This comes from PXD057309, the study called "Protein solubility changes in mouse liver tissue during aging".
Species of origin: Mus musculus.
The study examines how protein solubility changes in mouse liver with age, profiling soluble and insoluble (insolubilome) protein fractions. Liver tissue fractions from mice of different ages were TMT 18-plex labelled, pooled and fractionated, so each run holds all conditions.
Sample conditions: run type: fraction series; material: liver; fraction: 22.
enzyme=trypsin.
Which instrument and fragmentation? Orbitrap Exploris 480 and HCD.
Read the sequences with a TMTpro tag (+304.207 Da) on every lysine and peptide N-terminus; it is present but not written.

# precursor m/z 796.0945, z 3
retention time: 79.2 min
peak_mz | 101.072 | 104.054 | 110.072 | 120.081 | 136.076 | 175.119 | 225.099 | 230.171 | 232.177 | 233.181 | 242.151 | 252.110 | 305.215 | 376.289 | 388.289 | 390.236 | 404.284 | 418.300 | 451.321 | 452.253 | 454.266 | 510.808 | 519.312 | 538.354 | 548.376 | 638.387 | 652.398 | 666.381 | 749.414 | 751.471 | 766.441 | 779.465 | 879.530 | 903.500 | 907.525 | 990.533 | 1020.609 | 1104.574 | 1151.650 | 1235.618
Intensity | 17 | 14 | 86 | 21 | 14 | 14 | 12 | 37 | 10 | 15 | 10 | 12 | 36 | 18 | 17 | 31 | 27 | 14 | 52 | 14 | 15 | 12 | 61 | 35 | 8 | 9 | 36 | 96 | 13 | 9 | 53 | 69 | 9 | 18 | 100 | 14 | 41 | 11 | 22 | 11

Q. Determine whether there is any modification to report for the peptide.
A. No modification to report.

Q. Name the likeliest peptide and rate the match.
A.
* VDFLQLMMNSHNNSK | 0.99

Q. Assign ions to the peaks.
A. 101.072 [imm(Q)] | 104.054 [imm(M)] | 110.072 [imm(H)] | 120.081 [imm(F)] | 225.099 [SH internal] | 242.151 [LQ internal] | 252.110 [HN internal] | 305.215 [intact tag] | 376.289 [a1] | 404.284 [b1] | 451.321 [y1] | 452.253 [y5^2+] | 519.312 [b2] | 538.354 [y2] | 638.387 [a3] | 652.398 [y3] | 666.381 [b3] | 749.414 [y4-NH3] | 751.471 [a4] | 766.441 [y4] | 779.465 [b4] | 879.530 [a5] | 903.500 [y5] | 907.525 [b5] | 990.533 [y6] | 1020.609 [b6] | 1104.574 [y7] | 1151.650 [b7] | 1235.618 [y8]

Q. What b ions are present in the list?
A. b1, b2, b3, b4, b5, b6 and b7.

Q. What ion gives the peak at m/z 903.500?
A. m/z: 903.500 | Ion: y5 | Description: the last 5 residues (HNNSK), charge 1+